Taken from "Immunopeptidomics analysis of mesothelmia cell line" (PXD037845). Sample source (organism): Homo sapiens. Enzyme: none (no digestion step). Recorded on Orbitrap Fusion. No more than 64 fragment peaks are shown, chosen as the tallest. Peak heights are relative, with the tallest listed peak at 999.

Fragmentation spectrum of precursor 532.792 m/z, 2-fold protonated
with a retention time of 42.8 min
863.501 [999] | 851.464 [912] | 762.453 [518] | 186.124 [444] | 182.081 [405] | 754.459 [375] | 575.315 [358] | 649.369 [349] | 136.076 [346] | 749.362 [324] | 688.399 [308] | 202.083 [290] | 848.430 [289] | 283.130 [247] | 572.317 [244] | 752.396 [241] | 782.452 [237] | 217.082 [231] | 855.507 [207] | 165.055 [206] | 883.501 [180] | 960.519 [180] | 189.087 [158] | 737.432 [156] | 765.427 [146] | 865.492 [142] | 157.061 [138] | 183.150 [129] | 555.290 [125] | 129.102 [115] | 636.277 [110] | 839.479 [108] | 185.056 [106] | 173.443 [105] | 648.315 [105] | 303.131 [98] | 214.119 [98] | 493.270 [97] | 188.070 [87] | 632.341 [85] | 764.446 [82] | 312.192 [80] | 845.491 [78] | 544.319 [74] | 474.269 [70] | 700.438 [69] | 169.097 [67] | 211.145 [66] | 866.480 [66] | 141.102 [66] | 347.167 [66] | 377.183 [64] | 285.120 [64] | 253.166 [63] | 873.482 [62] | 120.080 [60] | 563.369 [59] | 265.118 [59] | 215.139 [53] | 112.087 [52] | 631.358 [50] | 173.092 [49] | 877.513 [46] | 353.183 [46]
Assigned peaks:
182.08	y1 +Y
283.13	y2 +T
493.27	y4 +PL
649.37	y5 +R
762.45	y6 +L
863.50	y7 +T
202.08	b2 +SN
303.13	b3 +T
572.32	b5 +LR
782.45	b7 +PL
883.50	b8 +T
265.12	y2-H2O
631.36	y5-H2O
632.34	y5-NH3
845.49	y7-H2O
960.52	y8-NH3
185.06	b2-NH3
285.12	b3-H2O
555.29	b5-NH3
764.45	b7-H2O
765.43	b7-NH3
865.49	b8-H2O
866.48	b8-NH3
544.32	a5
754.46	a7
855.51	a8
183.15	int(PL-CO)
211.15	int(PL)
215.14	int(TL)
312.19	int(PLT)
112.09	immonium R-NH3
136.08	immonium Y
Rank 1: SNTLRPLTY
Conf.: very high, 99%
Modified residues: none; Formula: C47H77N13O15; Explained intensity: 54%; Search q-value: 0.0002; Precursor neutral mass: 1063.569 Da; Order not fixed by the main ion series: S1-N2, P6-L7